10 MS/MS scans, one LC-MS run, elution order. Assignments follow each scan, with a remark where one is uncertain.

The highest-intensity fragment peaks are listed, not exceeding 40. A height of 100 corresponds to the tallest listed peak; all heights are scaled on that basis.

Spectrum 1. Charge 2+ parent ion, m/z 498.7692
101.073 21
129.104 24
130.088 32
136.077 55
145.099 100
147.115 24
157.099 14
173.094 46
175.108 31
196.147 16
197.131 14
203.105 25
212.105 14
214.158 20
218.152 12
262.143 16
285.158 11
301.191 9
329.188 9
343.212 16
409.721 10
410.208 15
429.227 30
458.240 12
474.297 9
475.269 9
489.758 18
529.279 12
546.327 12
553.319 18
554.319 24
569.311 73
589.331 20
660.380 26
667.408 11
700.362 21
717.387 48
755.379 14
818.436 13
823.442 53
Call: TAYNNTLAK via the M+1 peak, almost certain
Calculated monoisotopic mass: 994.5084 Da
Peaks accounted for: 147.115: y1 +K; 218.152: y2 +A; 546.327: y5 +NTL; 660.380: y6 +N; 823.442: y7 +Y; 173.094: b2 +TA; 129.104: y1-H2O; 130.088: y1-NH3; 145.099: a2; 489.758: precursor-NH3 2+; 329.188: internal NTL; 136.077: immonium Y

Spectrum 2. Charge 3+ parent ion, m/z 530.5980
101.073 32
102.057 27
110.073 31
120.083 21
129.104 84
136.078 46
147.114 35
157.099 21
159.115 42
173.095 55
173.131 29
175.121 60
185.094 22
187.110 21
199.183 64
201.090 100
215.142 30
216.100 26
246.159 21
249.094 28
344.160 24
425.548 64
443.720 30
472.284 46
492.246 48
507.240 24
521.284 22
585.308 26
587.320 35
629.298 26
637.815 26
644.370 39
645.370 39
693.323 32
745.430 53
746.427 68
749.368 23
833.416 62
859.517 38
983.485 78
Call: VSQQYPHELSGGMR via the M+1 peak, highly likely
Calculated monoisotopic mass: 1587.7464 Da
Peaks accounted for: 175.121: y1 +R; 507.240: y5; 749.368: y7 +EL; 443.720: y8 2+ +H; 983.485: y9 +P; 492.246: y9 2+; 637.815: y11 2+ +QY; 187.110: b2 +VS; 629.298: y11-NH3 2+; 693.323: y12-NH3 2+; 159.115: a2; 344.160: internal SQQ; 101.073: immonium Q; 102.057: immonium E; 110.073: immonium H; 136.078: immonium Y

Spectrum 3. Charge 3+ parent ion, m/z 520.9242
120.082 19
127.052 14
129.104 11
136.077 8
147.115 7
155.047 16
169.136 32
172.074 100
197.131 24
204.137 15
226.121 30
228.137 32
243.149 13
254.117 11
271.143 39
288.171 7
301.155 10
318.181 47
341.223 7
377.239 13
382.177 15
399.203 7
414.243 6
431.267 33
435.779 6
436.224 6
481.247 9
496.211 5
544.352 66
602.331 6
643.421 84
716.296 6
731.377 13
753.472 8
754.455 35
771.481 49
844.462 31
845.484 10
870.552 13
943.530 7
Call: SKSPALNFGYN[Deamidated]SM[Oxidation]K, less likely
Peaks accounted for: 147.115: y1 +K; 496.211: y4 +N[Deamidated]SM[Oxidation]; 716.296: y6 +GY; 129.104: y1-H2O; 120.082: immonium F; 136.077: immonium Y

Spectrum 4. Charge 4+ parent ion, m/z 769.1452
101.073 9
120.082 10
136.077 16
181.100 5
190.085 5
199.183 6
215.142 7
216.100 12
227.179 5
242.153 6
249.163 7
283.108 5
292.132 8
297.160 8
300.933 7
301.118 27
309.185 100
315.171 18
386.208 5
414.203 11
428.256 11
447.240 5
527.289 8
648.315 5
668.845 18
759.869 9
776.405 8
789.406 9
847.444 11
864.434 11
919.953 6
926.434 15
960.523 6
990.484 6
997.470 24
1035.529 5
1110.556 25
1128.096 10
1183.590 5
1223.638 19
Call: N[Deamidated]GQILYQGQTIQPHQNYQIATLDHYK via the M+1 peak, highly likely
Calculated monoisotopic mass: 3071.5101 Da
Peaks accounted for: 447.240: y3 +HYK; 776.405: y6 +TLD; 847.444: y7 +A; 960.523: y8 +I; 864.434: y14 2+; 1035.529: y17 2+ +TIQ; 1128.096: y19 2+ +GQ; 301.118: b3 +N[Deamidated]GQ; 414.203: b4 +I; 527.289: b5 +L; 919.953: y15-NH3 2+; 1183.590: y20-NH3 2+; 283.108: b3-H2O; 386.208: a4; 101.073: immonium Q; 136.077: immonium Y

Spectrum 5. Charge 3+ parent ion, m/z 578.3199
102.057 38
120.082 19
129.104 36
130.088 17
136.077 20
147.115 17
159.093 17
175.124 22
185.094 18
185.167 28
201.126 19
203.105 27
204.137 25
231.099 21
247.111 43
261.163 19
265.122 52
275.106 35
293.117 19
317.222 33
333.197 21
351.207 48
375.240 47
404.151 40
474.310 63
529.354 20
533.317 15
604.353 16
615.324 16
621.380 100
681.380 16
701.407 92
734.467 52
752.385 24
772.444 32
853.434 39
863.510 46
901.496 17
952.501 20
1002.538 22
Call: not identified

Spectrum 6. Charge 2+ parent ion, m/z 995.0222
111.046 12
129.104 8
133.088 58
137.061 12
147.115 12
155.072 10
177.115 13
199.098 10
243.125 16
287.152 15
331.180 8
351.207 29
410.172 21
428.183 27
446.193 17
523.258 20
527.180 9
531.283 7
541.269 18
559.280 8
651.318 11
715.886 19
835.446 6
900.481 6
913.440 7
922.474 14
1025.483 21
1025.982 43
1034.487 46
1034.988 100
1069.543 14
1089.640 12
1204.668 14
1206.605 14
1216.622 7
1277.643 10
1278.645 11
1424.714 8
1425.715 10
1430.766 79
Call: ETNTLPEN[Deamidated]GAIVTSIVSSR, about even
Peaks accounted for: 1089.640: y11; 1204.668: y12 +N[Deamidated]; 1430.766: y14 +PE; 715.886: y14 2+; 446.193: b4; 559.280: b5 +L; 331.180: y3-H2O; 428.183: b4-H2O; 541.269: b5-H2O; 531.283: a5

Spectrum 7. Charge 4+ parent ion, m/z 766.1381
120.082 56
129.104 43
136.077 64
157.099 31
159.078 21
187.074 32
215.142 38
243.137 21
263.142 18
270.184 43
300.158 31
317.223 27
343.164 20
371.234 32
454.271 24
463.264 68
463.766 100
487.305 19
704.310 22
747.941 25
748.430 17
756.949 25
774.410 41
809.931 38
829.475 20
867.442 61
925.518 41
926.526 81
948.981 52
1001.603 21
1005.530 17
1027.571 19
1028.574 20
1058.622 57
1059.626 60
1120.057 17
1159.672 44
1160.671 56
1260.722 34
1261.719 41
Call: GEIFFNLDNLYDAGDTALTHHIDQALR via the M+2 peak, highly likely
Calculated monoisotopic mass: 3058.4785 Da
Peaks accounted for: 487.305: y4; 774.410: y14 2+; 809.931: y15 2+ +A; 867.442: y16 2+ +D; 948.981: y17 2+ +Y; 1120.057: y20 2+ +DNL; 187.074: b2 +GE; 300.158: b3 +I; 159.078: a2; 343.164: internal NLD; 120.082: immonium F; 136.077: immonium Y

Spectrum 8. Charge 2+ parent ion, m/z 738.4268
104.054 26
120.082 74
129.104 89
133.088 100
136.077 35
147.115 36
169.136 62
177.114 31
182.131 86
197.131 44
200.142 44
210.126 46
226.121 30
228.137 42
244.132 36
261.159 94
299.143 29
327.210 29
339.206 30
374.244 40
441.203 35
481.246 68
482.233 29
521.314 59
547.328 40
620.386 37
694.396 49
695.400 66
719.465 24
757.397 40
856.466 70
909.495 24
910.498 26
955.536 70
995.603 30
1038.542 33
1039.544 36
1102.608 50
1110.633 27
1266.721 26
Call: unknown

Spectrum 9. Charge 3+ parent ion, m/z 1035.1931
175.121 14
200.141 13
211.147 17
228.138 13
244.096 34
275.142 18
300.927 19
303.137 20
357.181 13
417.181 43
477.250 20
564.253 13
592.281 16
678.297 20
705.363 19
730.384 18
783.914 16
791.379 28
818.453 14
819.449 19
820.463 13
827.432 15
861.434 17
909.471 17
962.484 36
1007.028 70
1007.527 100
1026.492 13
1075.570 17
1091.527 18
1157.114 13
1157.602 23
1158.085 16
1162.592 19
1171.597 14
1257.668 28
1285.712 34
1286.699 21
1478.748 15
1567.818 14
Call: [Delta:H(2)C(2)]-EFNFNISNVPVYSPNAIAEHSMIQLSR, about even
Peaks accounted for: 175.121: y1 +R; 1171.597: y10; 783.914: y14 2+; 827.432: y15 2+ +S; 1007.028: y18 2+ +PVY; 303.137: b2 +[Delta:H(2)C(2)]-EF; 417.181: b3 +N; 564.253: b4 +F; 678.297: b5 +N; 791.379: b6 +I; 1091.527: b9 +SNV; 275.142: a2; 1007.527: y18 2+ M+1

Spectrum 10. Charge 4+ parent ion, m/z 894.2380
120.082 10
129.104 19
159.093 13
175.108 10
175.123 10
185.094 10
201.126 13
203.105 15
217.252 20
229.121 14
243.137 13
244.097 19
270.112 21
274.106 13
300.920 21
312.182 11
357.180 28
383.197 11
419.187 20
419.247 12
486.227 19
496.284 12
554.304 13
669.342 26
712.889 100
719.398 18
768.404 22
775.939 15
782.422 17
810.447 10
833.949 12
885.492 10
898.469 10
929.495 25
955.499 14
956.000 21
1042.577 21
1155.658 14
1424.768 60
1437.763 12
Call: TTSGPAIEKPGDLVALLNELEPGDILFIDEIHR via the M+1 peak, highly likely
Calculated monoisotopic mass: 3571.8774 Da
Peaks accounted for: 175.123: y1 +R; 312.182: y2 +H; 554.304: y4 +EI; 669.342: y5 +D; 782.422: y6 +I; 929.495: y7 +F; 1042.577: y8 +L; 1155.658: y9 +I; 1424.768: y12 +PGD; 712.889: y12 2+; 833.949: y14 2+ +LE; 898.469: y15 2+ +E; 955.499: y16 2+ +N; 203.105: b2 +TT; 885.492: b9; 1437.763: b15; 719.398: b15 2+; 775.939: b16 2+ +L; 383.197: y6-NH3 2+; 768.404: y13-H2O 2+; 185.094: b2-H2O; 175.108: a2; 201.126: internal DL-CO; 229.121: internal DL; 243.137: internal IE; 244.097: internal NE; 270.112: internal PGD; 357.180: internal LNE; 486.227: internal NELE; 496.284: internal PGDIL; 120.082: immonium F; 956.000: y16 2+ M+1

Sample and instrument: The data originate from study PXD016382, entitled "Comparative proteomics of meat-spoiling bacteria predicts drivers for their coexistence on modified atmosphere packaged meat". Sample conditions: material: bacterial cells; medium: meat simulation medium; time: exponential growth phase. Protein cleavage by trypsin. The peptide ions were fragmented by HCD; the mass spectrometer was Q Exactive HF-X.